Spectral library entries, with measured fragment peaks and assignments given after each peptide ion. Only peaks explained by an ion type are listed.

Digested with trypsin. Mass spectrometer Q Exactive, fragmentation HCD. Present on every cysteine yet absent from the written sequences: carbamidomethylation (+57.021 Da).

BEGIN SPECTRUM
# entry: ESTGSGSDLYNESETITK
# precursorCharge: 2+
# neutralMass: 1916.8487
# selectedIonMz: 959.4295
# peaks
'921.450': 999 = y8
'1084.506': 965 = y9
'248.158': 759 = y2
'1456.671': 676 = y13
'678.358': 479 = y6
'462.289': 426 = y4
'1197.590': 417 = y10
'1312.625': 316 = y11
'1399.646': 311 = y12
'361.241': 197 = y3
'1600.723': 193 = y15
'807.402': 192 = y7
'444.170': 191 = b5-H2O
'199.069': 182 = b2-H2O
'591.330': 128 = y5
'357.137': 125 = b4-H2O
'300.117': 124 = b3-H2O
'189.085': 104 = a2
'816.330': 96 = b9-H2O
'217.079': 91 = b2
END SPECTRUM
Probability correct: 99%

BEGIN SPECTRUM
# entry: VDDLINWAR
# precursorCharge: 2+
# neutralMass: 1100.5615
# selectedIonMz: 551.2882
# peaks
'330.128': 999 = b3
'659.358': 924 = y5
'546.275': 909 = y4
'887.468': 778 = y7
'1002.494': 662 = y8
'187.107': 556 = a2
'215.101': 471 = b2
'772.446': 386 = y6
'175.118': 325 = y1
'415.214': 199 = a4
'432.233': 188 = y3
'344.144': 160 = DDL internal
'246.155': 121 = y2
'529.250': 107 = y4-NH3
'443.210': 95 = b4
'159.091': 88 = immonium W
'642.334': 67 = y5-NH3
END SPECTRUM
Probability correct: 99%

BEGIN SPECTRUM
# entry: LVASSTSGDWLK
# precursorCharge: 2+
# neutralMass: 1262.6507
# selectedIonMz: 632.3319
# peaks
'185.164': 999 = a2
'1051.499': 688 = y10
'213.158': 540 = b2
'980.462': 273 = y9
'893.431': 156 = y8
'446.274': 140 = y3
'705.352': 127 = y6
'806.400': 111 = y7
'284.195': 89 = b3
'1033.488': 68 = y10-H2O
'618.320': 67 = y5
'159.091': 58 = immonium W
'1150.565': 52 = y11
'159.075': 44 = AS internal
'260.196': 42 = y2
'171.112': 28 = VA internal
'359.133': 23 = GDW internal
'272.173': 22 = WL-CO internal
'561.300': 22 = y4
'258.143': 22 = VAS internal
'962.450': 21 = y9-H2O
'361.132': 19 = TSGD internal
'300.168': 18 = WL internal
END SPECTRUM
Probability correct: 99%

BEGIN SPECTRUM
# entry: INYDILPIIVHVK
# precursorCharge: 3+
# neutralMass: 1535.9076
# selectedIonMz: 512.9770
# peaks
'805.524': 999 = y7
'506.221': 885 = b4
'595.391': 842 = y5
'383.238': 681 = y3
'393.136': 613 = NYD internal
'228.132': 541 = b2
'482.304': 468 = y4
'350.215': 448 = IVH internal
'560.349': 350 = PIIVH internal
'489.195': 347 = b4-NH3
'392.178': 222 = YDI internal
'324.226': 218 = ILP internal
'423.290': 198 = PIIV internal
'619.303': 194 = b5
'708.472': 181 = y6
'403.265': 178 = y7++
'659.424': 161 = PIIVHV internal
'449.284': 153 = IVHV internal
END SPECTRUM
Probability correct: 99%

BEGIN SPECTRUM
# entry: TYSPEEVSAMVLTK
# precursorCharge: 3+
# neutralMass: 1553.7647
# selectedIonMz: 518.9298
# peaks
'749.417': 999 = y7
'237.122': 966 = a2
'356.143': 841 = PEE internal
'248.159': 581 = y2
'361.242': 519 = y3
'591.350': 508 = y5
'227.101': 499 = PE internal
'662.386': 454 = y6
'460.311': 442 = y4
'290.115': 423 = SAM internal
'443.175': 341 = SPEE internal
'314.133': 328 = SPE internal
'389.183': 325 = VSAM internal
'265.116': 305 = b2
'707.283': 256 = b6
'185.091': 252 = SP internal
'199.107': 212 = PE-CO internal
'689.275': 192 = b6-H2O
'352.148': 173 = b3
'302.152': 148 = AMV internal
'231.115': 146 = MV internal
'578.242': 141 = b5
'157.096': 137 = SP-CO internal
'203.084': 132 = AM internal
'230.149': 126 = y2-H2O
'241.080': 124 = EE-H2O internal
'159.076': 122 = SA internal
'203.120': 116 = MV-CO internal
'848.483': 114 = y8
'455.211': 111 = PEEV internal
'259.091': 106 = EE internal
'296.122': 102 = SPE-H2O internal
'215.138': 87 = LT internal
'343.232': 85 = y3-H2O
'542.244': 79 = PEEVS internal
END SPECTRUM
Probability correct: 99%

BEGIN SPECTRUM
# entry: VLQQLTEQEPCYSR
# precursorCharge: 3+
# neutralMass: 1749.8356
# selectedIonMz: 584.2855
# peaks
'682.293': 999 = y5
'341.651': 217 = y5++
'185.164': 155 = a2
'425.210': 138 = y3
'811.332': 111 = y6
'257.123': 110 = QQ internal
'341.216': 97 = b3
'175.118': 95 = y1
'469.276': 92 = b4
'370.206': 86 = LQQ internal
'213.159': 84 = b2
'242.148': 81 = LQ internal
'262.150': 74 = y2
'582.358': 63 = b5
'939.390': 59 = y7
'231.096': 55 = TE internal
'665.270': 53 = y5-NH3
'258.088': 47 = PC internal
'215.138': 47 = LT internal
'197.128': 44 = LT-H2O internal
'793.323': 44 = y6-H2O
'213.086': 41 = TE-H2O internal
'230.094': 39 = PC-CO internal
'665.393': 39 = b6-H2O
'187.143': 37 = LT-CO internal
'359.154': 37 = TEQ internal
END SPECTRUM
Probability correct: 99%